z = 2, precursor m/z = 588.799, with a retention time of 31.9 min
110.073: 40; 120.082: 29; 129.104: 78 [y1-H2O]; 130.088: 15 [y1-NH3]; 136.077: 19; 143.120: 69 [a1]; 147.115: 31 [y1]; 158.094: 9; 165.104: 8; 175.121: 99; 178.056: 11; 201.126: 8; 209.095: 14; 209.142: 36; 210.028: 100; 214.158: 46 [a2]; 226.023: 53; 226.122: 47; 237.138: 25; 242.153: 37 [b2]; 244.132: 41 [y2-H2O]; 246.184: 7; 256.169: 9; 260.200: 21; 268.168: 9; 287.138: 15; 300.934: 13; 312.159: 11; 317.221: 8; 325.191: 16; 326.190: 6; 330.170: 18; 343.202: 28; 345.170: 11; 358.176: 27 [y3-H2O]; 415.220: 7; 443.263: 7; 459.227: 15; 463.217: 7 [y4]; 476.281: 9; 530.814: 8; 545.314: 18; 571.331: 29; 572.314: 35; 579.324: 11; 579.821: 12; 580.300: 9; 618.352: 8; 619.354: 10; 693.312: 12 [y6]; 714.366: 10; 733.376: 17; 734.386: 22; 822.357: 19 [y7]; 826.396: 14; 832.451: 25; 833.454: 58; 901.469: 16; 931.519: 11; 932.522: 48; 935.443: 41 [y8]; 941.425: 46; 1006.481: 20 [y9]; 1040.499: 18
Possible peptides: {"[Carbamidomethyl]-IAIETESNDK": "highly likely, 85%"}
Mods: carbamidomethylation on the N-terminus
Chemical formula: C48H81N13O21
Theoretical neutral mass: 1175.5670 Da
Explained intensity: 28%
Bond coverage: 6 of 9
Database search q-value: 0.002
Source protein: Response regulator transcription factor (KII88_01645, A0AB35FXG9)
Species: Leuconostoc gelidum
Order taken from the database: T5-E6, S7-D9

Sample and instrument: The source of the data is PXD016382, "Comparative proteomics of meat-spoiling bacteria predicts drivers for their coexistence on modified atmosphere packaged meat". Recorded for this sample: material: bacterial cells; medium: meat simulation medium; time: exponential growth phase. Peptides were generated by digestion with trypsin. Data were collected with HCD fragmentation on Q Exactive HF-X.